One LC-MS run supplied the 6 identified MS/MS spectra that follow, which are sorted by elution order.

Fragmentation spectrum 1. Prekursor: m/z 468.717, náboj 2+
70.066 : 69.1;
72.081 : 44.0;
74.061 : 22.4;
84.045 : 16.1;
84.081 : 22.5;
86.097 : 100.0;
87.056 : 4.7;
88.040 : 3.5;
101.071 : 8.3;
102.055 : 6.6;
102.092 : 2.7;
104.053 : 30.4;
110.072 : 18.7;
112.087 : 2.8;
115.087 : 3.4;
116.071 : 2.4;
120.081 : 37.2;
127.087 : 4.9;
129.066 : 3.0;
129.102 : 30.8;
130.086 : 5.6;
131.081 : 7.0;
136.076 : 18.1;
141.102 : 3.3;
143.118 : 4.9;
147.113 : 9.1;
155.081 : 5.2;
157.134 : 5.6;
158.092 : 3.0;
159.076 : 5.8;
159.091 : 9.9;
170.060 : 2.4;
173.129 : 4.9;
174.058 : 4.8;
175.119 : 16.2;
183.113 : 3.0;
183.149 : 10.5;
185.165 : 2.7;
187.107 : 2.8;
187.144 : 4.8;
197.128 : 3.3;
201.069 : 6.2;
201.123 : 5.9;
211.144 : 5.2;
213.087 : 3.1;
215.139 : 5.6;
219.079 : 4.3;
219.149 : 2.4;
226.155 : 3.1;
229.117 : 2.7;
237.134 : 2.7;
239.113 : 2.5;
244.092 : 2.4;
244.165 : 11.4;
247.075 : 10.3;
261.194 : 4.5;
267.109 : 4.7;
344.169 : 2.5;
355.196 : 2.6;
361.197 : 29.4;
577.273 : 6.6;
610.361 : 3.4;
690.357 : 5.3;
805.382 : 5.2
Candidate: MDITDWR
Assignment confidence: confident, 98%
Other possibilities: nothing close
Chemical formula: C40H61N11O13S | Explained intensity: 36% | Bonds covered: 5 of 6
Fragment ions:
70.066 : 69.1 [?];
72.081 : 44.0 [?];
74.061 : 22.4 [immonium T];
84.045 : 16.1 [?];
84.081 : 22.5 [?];
86.097 : 100.0 [immonium L/I];
87.056 : 4.7 [?];
88.040 : 3.5 [immonium D];
101.071 : 8.3 [?];
102.055 : 6.6 [?];
102.092 : 2.7 [?];
104.053 : 30.4 [immonium M];
110.072 : 18.7 [?];
112.087 : 2.8 [immonium R-NH3];
115.087 : 3.4 [?];
116.071 : 2.4 [?];
120.081 : 37.2 [?];
127.087 : 4.9 [?];
129.066 : 3.0 [?];
129.102 : 30.8 [?];
130.086 : 5.6 [?];
131.081 : 7.0 [?];
136.076 : 18.1 [?];
141.102 : 3.3 [?];
143.118 : 4.9 [?];
147.113 : 9.1 [?];
155.081 : 5.2 [?];
157.134 : 5.6 [?];
158.092 : 3.0 [y1-NH3];
159.076 : 5.8 [?];
159.091 : 9.9 [immonium W];
170.060 : 2.4 [?];
173.129 : 4.9 [?];
174.058 : 4.8 [?];
175.119 : 16.2 [y1];
183.113 : 3.0 [?];
183.149 : 10.5 [?];
185.165 : 2.7 [?];
187.107 : 2.8 [?];
187.144 : 4.8 [?];
197.128 : 3.3 [?];
201.069 : 6.2 [?];
201.123 : 5.9 [?];
211.144 : 5.2 [?];
213.087 : 3.1 [?];
215.139 : 5.6 [?];
219.079 : 4.3 [a2];
219.149 : 2.4 [?];
226.155 : 3.1 [?];
229.117 : 2.7 [?];
237.134 : 2.7 [?];
239.113 : 2.5 [?];
244.092 : 2.4 [?];
244.165 : 11.4 [?];
247.075 : 10.3 [b2];
261.194 : 4.5 [?];
267.109 : 4.7 [?];
344.169 : 2.5 [y2-NH3];
355.196 : 2.6 [?];
361.197 : 29.4 [y2];
577.273 : 6.6 [y4];
610.361 : 3.4 [?];
690.357 : 5.3 [y5];
805.382 : 5.2 [y6]

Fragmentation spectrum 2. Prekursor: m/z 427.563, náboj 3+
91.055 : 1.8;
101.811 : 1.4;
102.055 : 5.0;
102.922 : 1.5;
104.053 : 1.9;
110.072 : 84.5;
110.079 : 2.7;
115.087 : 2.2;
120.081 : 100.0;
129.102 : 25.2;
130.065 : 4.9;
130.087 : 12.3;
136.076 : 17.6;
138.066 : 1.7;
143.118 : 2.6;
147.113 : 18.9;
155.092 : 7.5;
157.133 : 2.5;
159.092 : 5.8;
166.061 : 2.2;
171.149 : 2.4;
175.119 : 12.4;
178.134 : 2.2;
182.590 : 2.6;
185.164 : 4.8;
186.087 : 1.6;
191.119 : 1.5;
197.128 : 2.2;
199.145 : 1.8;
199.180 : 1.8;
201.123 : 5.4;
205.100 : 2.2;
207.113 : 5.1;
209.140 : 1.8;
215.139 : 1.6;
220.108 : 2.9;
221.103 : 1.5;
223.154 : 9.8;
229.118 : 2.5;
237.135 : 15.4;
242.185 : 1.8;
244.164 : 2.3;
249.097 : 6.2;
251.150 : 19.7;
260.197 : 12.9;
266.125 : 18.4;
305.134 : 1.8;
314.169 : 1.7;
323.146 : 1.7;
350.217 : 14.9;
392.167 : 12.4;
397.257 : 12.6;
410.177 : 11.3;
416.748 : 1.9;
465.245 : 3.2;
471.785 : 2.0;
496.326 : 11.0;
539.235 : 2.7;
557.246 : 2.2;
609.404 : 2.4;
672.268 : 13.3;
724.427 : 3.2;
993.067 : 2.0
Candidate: HQGSFDIVHLK
Assignment confidence: confident, 99%
Other possibilities: nothing close
Chemical formula: C58H89N17O16 | Explained intensity: 79% | Bonds covered: 9 of 10
Fragment ions:
91.055 : 1.8 [?];
101.811 : 1.4 [?];
102.055 : 5.0 [?];
102.922 : 1.5 [?];
104.053 : 1.9 [?];
110.072 : 84.5 [immonium H];
110.079 : 2.7 [?];
115.087 : 2.2 [?];
120.081 : 100.0 [immonium F];
129.102 : 25.2 [y1-H2O];
130.065 : 4.9 [?];
130.087 : 12.3 [y1-NH3];
136.076 : 17.6 [?];
138.066 : 1.7 [?];
143.118 : 2.6 [?];
147.113 : 18.9 [y1];
155.092 : 7.5 [?];
157.133 : 2.5 [?];
159.092 : 5.8 [?];
166.061 : 2.2 [?];
171.149 : 2.4 [?];
175.119 : 12.4 [?];
178.134 : 2.2 [?];
182.590 : 2.6 [?];
185.164 : 4.8 [?];
186.087 : 1.6 [int(QG)];
191.119 : 1.5 [?];
197.128 : 2.2 [?];
199.145 : 1.8 [?];
199.180 : 1.8 [?];
201.123 : 5.4 [int(DI-CO)];
205.100 : 2.2 [?];
207.113 : 5.1 [?];
209.140 : 1.8 [int(VH-CO)];
215.139 : 1.6 [?];
220.108 : 2.9 [?];
221.103 : 1.5 [?];
223.154 : 9.8 [int(HL-CO)];
229.118 : 2.5 [int(DI)];
237.135 : 15.4 [int(VH)];
242.185 : 1.8 [y2-H2O];
244.164 : 2.3 [?];
249.097 : 6.2 [b2-NH3];
251.150 : 19.7 [int(HL)];
260.197 : 12.9 [y2];
266.125 : 18.4 [b2];
305.134 : 1.8 [b3-H2O];
314.169 : 1.7 [?];
323.146 : 1.7 [b3];
350.217 : 14.9 [int(IVH)];
392.167 : 12.4 [b4-H2O];
397.257 : 12.6 [y3];
410.177 : 11.3 [b4];
416.748 : 1.9 [?];
465.245 : 3.2 [int(DIVH)];
471.785 : 2.0 [?];
496.326 : 11.0 [y4];
539.235 : 2.7 [b5-H2O];
557.246 : 2.2 [b5];
609.404 : 2.4 [y5];
672.268 : 13.3 [b6];
724.427 : 3.2 [y6];
993.067 : 2.0 [?]

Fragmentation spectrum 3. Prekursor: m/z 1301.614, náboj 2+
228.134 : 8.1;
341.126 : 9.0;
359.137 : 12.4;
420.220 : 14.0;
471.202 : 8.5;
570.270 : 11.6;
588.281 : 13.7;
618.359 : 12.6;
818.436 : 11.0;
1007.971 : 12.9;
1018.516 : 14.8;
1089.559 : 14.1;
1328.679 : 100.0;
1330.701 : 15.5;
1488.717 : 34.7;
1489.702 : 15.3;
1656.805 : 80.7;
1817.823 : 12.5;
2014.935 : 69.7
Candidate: AGVVTC[+57.0215]PTC[+57.0215]PAC[+57.0215]PAAAAEAEVVSSAR
Assignment confidence: fairly confident, 90%
Other possibilities: nothing close
Chemical formula: C106H176N32O38S3 | Explained intensity: 89% | Bonds covered: 10 of 25
Fragment ions:
228.134 : 8.1 [b3];
341.126 : 9.0 [int(TC[+57.0215]P-H2O)];
359.137 : 12.4 [int(TC[+57.0215]P)];
420.220 : 14.0 [y4];
471.202 : 8.5 [?];
570.270 : 11.6 [b6-H2O];
588.281 : 13.7 [b6];
618.359 : 12.6 [y6];
818.436 : 11.0 [y8];
1007.971 : 12.9 [y20(2+)];
1018.516 : 14.8 [y10];
1089.559 : 14.1 [y11];
1328.679 : 100.0 [y14];
1330.701 : 15.5 [?];
1488.717 : 34.7 [y15];
1489.702 : 15.3 [?];
1656.805 : 80.7 [y17];
1817.823 : 12.5 [?];
2014.935 : 69.7 [y20]

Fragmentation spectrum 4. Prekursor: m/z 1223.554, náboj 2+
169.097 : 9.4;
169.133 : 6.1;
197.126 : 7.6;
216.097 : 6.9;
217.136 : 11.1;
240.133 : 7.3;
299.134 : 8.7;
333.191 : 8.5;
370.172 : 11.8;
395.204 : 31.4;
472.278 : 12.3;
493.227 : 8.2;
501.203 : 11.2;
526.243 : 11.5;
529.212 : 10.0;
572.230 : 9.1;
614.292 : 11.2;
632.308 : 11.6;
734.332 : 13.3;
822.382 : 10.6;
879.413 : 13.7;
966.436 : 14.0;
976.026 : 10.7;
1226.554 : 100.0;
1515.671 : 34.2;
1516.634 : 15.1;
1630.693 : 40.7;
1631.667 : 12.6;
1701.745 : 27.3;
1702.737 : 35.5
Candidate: IMSQTALADGTMPYSGTLDC[+57.0215]WK
Assignment confidence: fairly confident, 90%
Other possibilities: nothing close
Chemical formula: C105H164N26O35S3 | Explained intensity: 64% | Bonds covered: 10 of 21
Fragment ions:
169.097 : 9.4 [?];
169.133 : 6.1 [?];
197.126 : 7.6 [?];
216.097 : 6.9 [int(SQ)];
217.136 : 11.1 [a2];
240.133 : 7.3 [?];
299.134 : 8.7 [?];
333.191 : 8.5 [y2];
370.172 : 11.8 [?];
395.204 : 31.4 [?];
472.278 : 12.3 [?];
493.227 : 8.2 [y3];
501.203 : 11.2 [?];
526.243 : 11.5 [?];
529.212 : 10.0 [?];
572.230 : 9.1 [?];
614.292 : 11.2 [b6-H2O];
632.308 : 11.6 [b6];
734.332 : 13.3 [?];
822.382 : 10.6 [y6];
879.413 : 13.7 [y7];
966.436 : 14.0 [y8];
976.026 : 10.7 [?];
1226.554 : 100.0 [y10];
1515.671 : 34.2 [y13];
1516.634 : 15.1 [?];
1630.693 : 40.7 [y14];
1631.667 : 12.6 [?];
1701.745 : 27.3 [y15];
1702.737 : 35.5 [y15 13C]

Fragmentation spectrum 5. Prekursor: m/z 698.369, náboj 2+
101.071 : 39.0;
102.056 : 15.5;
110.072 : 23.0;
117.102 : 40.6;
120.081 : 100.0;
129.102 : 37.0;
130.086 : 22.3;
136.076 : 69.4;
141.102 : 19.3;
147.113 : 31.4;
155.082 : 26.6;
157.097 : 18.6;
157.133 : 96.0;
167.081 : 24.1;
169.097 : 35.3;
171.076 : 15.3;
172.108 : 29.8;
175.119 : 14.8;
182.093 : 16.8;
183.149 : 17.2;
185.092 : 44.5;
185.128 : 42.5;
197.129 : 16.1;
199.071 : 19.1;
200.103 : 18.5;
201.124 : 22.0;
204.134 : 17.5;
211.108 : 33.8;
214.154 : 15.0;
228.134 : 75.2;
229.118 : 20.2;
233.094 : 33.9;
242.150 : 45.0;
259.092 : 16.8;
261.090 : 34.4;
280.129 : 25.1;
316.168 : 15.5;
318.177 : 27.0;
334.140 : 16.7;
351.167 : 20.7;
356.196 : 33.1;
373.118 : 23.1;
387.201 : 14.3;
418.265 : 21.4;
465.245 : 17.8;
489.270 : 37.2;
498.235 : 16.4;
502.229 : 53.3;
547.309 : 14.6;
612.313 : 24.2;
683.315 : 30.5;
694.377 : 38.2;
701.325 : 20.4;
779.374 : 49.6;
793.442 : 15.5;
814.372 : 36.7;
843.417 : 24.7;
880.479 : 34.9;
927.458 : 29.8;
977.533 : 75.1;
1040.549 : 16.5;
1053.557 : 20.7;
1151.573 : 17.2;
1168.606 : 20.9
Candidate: VQQLLSDFFNGK
Assignment confidence: confident, 99%
Other possibilities: nothing close
Chemical formula: C64H98N16O19 | Explained intensity: 30% | Bonds covered: 9 of 11
Fragment ions:
101.071 : 39.0 [immonium Q];
102.056 : 15.5 [?];
110.072 : 23.0 [?];
117.102 : 40.6 [?];
120.081 : 100.0 [immonium F];
129.102 : 37.0 [y1-H2O];
130.086 : 22.3 [y1-NH3];
136.076 : 69.4 [?];
141.102 : 19.3 [?];
147.113 : 31.4 [y1];
155.082 : 26.6 [?];
157.097 : 18.6 [?];
157.133 : 96.0 [?];
167.081 : 24.1 [?];
169.097 : 35.3 [?];
171.076 : 15.3 [?];
172.108 : 29.8 [?];
175.119 : 14.8 [?];
182.093 : 16.8 [?];
183.149 : 17.2 [?];
185.092 : 44.5 [?];
185.128 : 42.5 [?];
197.129 : 16.1 [?];
199.071 : 19.1 [?];
200.103 : 18.5 [?];
201.124 : 22.0 [?];
204.134 : 17.5 [y2];
211.108 : 33.8 [b2-NH3];
214.154 : 15.0 [?];
228.134 : 75.2 [b2];
229.118 : 20.2 [?];
233.094 : 33.9 [?];
242.150 : 45.0 [?];
259.092 : 16.8 [?];
261.090 : 34.4 [?];
280.129 : 25.1 [?];
316.168 : 15.5 [?];
318.177 : 27.0 [y3];
334.140 : 16.7 [?];
351.167 : 20.7 [?];
356.196 : 33.1 [b3];
373.118 : 23.1 [?];
387.201 : 14.3 [?];
418.265 : 21.4 [?];
465.245 : 17.8 [y4];
489.270 : 37.2 [?];
498.235 : 16.4 [?];
502.229 : 53.3 [?];
547.309 : 14.6 [?];
612.313 : 24.2 [y5];
683.315 : 30.5 [?];
694.377 : 38.2 [?];
701.325 : 20.4 [?];
779.374 : 49.6 [?];
793.442 : 15.5 [?];
814.372 : 36.7 [y7];
843.417 : 24.7 [?];
880.479 : 34.9 [?];
927.458 : 29.8 [y8];
977.533 : 75.1 [?];
1040.549 : 16.5 [y9];
1053.557 : 20.7 [?];
1151.573 : 17.2 [y10-NH3];
1168.606 : 20.9 [y10]
Apparently also in the isolation window: QAPAFADLDTSPSVFETGIK [z=3] - 200.103 = b2, 418.265 = y4, 547.309 = y5, 694.377 = y6, 701.325 = b7, 793.442 = y7, 880.479 = y8, 977.533 = y9

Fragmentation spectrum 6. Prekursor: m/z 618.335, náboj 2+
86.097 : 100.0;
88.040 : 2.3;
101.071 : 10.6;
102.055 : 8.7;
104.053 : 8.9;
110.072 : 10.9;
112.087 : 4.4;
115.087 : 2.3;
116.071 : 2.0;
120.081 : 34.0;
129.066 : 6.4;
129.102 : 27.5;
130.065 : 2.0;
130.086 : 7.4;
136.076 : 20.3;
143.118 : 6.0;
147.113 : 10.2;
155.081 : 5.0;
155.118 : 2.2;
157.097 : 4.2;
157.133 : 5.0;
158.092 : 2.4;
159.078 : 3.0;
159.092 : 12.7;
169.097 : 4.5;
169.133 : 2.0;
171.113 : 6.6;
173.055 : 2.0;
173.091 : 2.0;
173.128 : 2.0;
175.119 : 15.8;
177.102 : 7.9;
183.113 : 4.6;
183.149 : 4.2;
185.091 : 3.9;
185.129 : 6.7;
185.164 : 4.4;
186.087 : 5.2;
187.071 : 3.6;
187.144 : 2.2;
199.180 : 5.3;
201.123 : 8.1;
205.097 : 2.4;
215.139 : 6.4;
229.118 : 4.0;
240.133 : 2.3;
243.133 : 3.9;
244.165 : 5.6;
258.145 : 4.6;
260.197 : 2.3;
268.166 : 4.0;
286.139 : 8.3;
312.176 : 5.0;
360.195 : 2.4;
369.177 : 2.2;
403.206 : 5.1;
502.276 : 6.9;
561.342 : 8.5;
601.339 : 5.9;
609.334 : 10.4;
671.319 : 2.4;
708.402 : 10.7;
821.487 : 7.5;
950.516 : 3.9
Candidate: DGLELVGYLTR
Assignment confidence: confident, 99%
Other possibilities: nothing close
Chemical formula: C55H90N14O18 | Explained intensity: 39% | Bonds covered: 6 of 10
Fragment ions:
86.097 : 100.0 [immonium L/I];
88.040 : 2.3 [a1];
101.071 : 10.6 [?];
102.055 : 8.7 [immonium E];
104.053 : 8.9 [?];
110.072 : 10.9 [?];
112.087 : 4.4 [immonium R-NH3];
115.087 : 2.3 [?];
116.071 : 2.0 [?];
120.081 : 34.0 [?];
129.066 : 6.4 [?];
129.102 : 27.5 [?];
130.065 : 2.0 [?];
130.086 : 7.4 [?];
136.076 : 20.3 [immonium Y];
143.118 : 6.0 [?];
147.113 : 10.2 [?];
155.081 : 5.0 [?];
155.118 : 2.2 [?];
157.097 : 4.2 [?];
157.133 : 5.0 [?];
158.092 : 2.4 [y1-NH3];
159.078 : 3.0 [?];
159.092 : 12.7 [?];
169.097 : 4.5 [?];
169.133 : 2.0 [?];
171.113 : 6.6 [?];
173.055 : 2.0 [b2];
173.091 : 2.0 [?];
173.128 : 2.0 [?];
175.119 : 15.8 [y1];
177.102 : 7.9 [?];
183.113 : 4.6 [?];
183.149 : 4.2 [?];
185.091 : 3.9 [?];
185.129 : 6.7 [?];
185.164 : 4.4 [?];
186.087 : 5.2 [?];
187.071 : 3.6 [?];
187.144 : 2.2 [?];
199.180 : 5.3 [?];
201.123 : 8.1 [?];
205.097 : 2.4 [?];
215.139 : 6.4 [?];
229.118 : 4.0 [?];
240.133 : 2.3 [?];
243.133 : 3.9 [?];
244.165 : 5.6 [?];
258.145 : 4.6 [a3];
260.197 : 2.3 [?];
268.166 : 4.0 [?];
286.139 : 8.3 [b3];
312.176 : 5.0 [?];
360.195 : 2.4 [?];
369.177 : 2.2 [?];
403.206 : 5.1 [?];
502.276 : 6.9 [?];
561.342 : 8.5 [?];
601.339 : 5.9 [?];
609.334 : 10.4 [y5];
671.319 : 2.4 [?];
708.402 : 10.7 [y6];
821.487 : 7.5 [y7];
950.516 : 3.9 [?]

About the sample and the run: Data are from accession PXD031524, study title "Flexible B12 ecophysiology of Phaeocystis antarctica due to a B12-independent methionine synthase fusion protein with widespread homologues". The biological source of the sample is Phaeocystis antarctica. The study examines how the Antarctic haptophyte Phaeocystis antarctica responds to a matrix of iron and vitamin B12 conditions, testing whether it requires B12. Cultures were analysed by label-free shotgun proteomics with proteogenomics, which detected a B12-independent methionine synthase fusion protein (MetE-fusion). Tryptic digests of culture proteins; trap and C18 reverse-phase nano-LC (140 min gradient) on a Q Exactive Orbitrap, data-dependent top-10 MS2, label-free. Enzyme: trypsin. Spectrometer: Q Exactive.